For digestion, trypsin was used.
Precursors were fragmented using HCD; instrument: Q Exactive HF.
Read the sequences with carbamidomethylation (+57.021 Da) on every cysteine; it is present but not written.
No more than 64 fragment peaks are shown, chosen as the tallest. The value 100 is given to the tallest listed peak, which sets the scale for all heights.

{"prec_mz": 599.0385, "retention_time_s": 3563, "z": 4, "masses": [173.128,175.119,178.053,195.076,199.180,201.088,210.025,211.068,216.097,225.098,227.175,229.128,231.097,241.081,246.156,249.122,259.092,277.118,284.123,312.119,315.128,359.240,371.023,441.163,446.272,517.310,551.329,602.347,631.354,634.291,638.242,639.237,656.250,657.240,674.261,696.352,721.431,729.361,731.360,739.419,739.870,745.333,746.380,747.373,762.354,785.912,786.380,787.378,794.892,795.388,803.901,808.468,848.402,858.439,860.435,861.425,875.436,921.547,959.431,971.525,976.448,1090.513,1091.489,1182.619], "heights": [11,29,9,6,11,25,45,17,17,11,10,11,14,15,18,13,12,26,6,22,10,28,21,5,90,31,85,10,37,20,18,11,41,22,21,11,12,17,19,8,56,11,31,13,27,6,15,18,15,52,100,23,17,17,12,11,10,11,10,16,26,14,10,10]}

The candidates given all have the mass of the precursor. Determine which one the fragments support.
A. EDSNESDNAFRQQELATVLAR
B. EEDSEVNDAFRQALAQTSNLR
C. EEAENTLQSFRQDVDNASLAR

Option C. Match counts for b and y ions: 3 for A, 2 for B and 13 for C.

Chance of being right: 99%
Annotated peaks: 175.119 = y1+ | 201.088 = int. EA | 216.097 = int. NT | 229.128 = y2-NH3+ | 231.097 = a2+ | 241.081 = b2-H2O+ | 246.156 = y2+ | 259.092 = b2+ | 312.119 = b3-H2O+ | 315.128 = int. AEN | 359.240 = y3+ | 441.163 = b4-H2O+ | 446.272 = y4+ | 517.310 = y5+ | 631.354 = y6+ | 656.250 = b6-H2O+ | 657.240 = b6-NH3+ | 674.261 = b6+ | 696.352 = y12++ | 731.360 = y13-NH3++ | 739.870 = y13++ | 746.380 = y7+ | 794.892 = y14-H2O++ | 795.388 = y14-NH3++ | 803.901 = y14++ | 860.435 = y15++